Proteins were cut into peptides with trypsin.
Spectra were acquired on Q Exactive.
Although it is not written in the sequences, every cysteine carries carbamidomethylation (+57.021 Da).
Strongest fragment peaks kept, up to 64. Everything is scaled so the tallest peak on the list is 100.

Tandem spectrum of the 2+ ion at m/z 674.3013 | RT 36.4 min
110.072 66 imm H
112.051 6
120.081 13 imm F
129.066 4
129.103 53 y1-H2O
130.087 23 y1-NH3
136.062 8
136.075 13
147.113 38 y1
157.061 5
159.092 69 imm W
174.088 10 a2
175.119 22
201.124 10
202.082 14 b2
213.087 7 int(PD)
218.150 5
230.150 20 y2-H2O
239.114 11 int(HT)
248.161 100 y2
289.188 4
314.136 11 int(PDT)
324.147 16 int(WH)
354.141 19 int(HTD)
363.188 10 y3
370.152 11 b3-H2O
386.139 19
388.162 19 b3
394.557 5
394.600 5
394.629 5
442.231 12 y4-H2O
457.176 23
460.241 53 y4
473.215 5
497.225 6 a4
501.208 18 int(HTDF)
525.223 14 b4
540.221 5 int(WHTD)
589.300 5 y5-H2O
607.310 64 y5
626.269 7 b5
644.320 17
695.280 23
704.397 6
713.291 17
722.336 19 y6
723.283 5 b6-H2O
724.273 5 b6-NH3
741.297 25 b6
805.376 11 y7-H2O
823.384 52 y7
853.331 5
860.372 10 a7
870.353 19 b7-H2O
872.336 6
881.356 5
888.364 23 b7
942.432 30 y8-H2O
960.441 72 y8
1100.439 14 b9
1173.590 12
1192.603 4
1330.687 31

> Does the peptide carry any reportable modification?
No reportable modification.

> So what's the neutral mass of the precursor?
A neutral mass of 1346.588 Da follows from (m/z − 1.00728) × 2.

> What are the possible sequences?
- NSWHTDFPDTK: almost certain